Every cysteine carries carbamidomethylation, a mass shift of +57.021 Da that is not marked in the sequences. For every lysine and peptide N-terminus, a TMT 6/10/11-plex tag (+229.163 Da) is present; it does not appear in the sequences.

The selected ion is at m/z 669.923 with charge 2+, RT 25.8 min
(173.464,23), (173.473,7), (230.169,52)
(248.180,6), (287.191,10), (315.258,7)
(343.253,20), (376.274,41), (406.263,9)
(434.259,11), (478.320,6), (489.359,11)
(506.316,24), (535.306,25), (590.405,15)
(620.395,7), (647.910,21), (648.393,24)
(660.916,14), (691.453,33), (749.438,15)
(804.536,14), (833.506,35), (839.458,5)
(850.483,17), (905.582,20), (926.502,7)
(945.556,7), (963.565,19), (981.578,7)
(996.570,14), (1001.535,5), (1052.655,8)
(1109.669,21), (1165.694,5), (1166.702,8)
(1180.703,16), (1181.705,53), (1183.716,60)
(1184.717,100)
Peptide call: GFTITTLK
Reliability: 0.99
Modified residues: only the fixed ones
Share of listed intensity explained: 44%
Backbone bonds with an ion: 7 of 7
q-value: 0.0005
Protein: Uncharacterized protein (CTHT_0022450, G0S439)
Protein's organism: Chaetomium thermophilum
Observed mass: 1337.831 Da
Matched peaks:
230.169 whole tag
287.191 b(1)
376.274 y(1)
406.263 a(2)
434.259 b(2)
489.359 y(2)
535.306 b(3)
590.405 y(3)
620.395 a(4)
648.393 b(4)
660.916 precursor-H2O++
691.453 y(4)
749.438 b(5)
804.536 y(5)
850.483 b(6)
905.582 y(6)
945.556 b(7)-H2O
963.565 b(7)
1052.655 y(7)

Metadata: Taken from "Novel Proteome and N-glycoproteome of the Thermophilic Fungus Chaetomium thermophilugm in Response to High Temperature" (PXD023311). This sample is of Thermochaetoides thermophila origin. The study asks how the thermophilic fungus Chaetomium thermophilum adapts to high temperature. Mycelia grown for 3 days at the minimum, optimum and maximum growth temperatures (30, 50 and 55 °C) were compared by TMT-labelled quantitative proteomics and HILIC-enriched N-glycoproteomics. Experimental condition: strain: CGMCC 3.17990; material: mycelium; medium: CCM medium; time: 3 days growth; temperature: 30, 50 and 55 °C mixed in one TMT set; fraction: 11. Proteins were subjected to digestion with trypsin. For these measurements the instrument was Q Exactive Plus and fragmentation was done by HCD.